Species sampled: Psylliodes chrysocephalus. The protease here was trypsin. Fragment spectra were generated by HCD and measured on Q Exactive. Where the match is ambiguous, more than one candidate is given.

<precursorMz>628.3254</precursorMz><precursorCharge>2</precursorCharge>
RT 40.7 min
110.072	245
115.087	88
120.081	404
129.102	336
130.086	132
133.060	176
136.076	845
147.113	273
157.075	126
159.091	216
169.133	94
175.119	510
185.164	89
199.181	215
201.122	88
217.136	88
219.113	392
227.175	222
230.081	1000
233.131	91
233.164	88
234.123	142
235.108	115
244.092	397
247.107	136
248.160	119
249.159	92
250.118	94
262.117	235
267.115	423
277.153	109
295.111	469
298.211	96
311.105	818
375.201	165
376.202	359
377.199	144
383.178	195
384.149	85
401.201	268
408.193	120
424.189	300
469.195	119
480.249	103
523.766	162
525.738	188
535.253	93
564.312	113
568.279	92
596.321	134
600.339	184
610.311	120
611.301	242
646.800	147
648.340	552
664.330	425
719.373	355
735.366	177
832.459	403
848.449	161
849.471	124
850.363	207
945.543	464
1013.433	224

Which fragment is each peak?
y1-H2O at 129.10, y1-NH3 at 130.09, imm Y at 136.08, y1 at 147.11, b2-CH4SO at 247.11, y2 at 248.16, int ILA at 298.21, b2 at 311.11, b3 at 424.19, y4 at 480.25, precursor-CH4SO++ at 596.32, y6 at 648.34, y7 at 719.37, y8 at 832.46, y9 at 945.54

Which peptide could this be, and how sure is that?
#1 YM[Oxidation]ILAPATMTK, probability 0.99

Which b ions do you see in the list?
b2 and b3.

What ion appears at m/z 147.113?
m/z: 147.113 | Ion: y1 | Description: the last residue (K), charge 1+

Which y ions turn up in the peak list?
y1, y2, y4, y6, y7, y8 and y9.